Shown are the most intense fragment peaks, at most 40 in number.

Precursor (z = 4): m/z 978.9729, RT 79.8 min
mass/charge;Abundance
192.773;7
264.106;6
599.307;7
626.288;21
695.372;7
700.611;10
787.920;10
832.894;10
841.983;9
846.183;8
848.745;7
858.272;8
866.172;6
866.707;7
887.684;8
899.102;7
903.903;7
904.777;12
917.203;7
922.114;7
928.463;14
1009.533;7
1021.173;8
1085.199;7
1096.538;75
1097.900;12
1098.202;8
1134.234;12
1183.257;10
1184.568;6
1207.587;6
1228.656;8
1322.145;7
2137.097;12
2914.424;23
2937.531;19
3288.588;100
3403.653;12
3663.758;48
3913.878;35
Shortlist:
1) SYDFLPEFLASTQEM(ox)YSAELASVDFLRAPEDARK: 60%
2) anything else: 40%
Ion assignments: 1096.538 -> y29+++ | 2914.424 -> y26+ | 626.288 -> b5+ | 1134.234 -> y30+++ | 787.920 -> y14++ | 1183.257 -> y31+++ | 1021.173 -> y27+++ | 1322.145 -> y23++ | 1207.587 -> y21++

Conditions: organism=Bos taurus. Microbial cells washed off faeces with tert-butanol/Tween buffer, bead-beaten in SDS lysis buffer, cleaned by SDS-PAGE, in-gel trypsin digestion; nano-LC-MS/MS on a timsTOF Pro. Recorded for this sample: material: feces; setting: rewilded free-ranging herd, forest and coastal foraging; extract: microbial cell protein, in-gel tryptic digest. The protease here was trypsin. The experiment used timsTOF Pro as its mass spectrometer.